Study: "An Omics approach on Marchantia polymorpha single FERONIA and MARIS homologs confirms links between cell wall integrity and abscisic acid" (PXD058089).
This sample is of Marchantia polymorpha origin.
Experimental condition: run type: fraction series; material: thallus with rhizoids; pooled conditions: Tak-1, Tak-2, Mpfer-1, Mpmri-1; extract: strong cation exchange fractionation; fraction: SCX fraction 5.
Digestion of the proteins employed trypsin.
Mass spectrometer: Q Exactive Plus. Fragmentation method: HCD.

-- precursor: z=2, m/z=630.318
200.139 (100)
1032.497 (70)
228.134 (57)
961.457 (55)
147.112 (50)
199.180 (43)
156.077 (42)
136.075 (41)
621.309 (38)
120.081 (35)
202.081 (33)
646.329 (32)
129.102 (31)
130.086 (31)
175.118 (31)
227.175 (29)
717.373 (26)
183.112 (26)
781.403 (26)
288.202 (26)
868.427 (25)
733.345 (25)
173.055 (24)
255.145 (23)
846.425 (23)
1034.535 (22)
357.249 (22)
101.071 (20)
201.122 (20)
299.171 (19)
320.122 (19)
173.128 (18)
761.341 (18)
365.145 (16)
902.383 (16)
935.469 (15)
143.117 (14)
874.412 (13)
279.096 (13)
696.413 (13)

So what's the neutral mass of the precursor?
In daltons, 1258.621, from (m/z − 1.00728) × 2.

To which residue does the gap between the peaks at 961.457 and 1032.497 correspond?
The difference is 71.040, which corresponds to alanine (A), residue mass 71.037.

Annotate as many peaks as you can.
y(1) 175.12, a(2) 200.14, b(2) 228.13, y(2) 288.20, b(3) 299.17, prec-H2O 2+ 621.31, y(6) 733.35, y(7) 846.43, y(8) 961.46, y(9) 1032.50

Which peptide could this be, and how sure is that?
NLADLSENDIR
Reliability: confident, 99%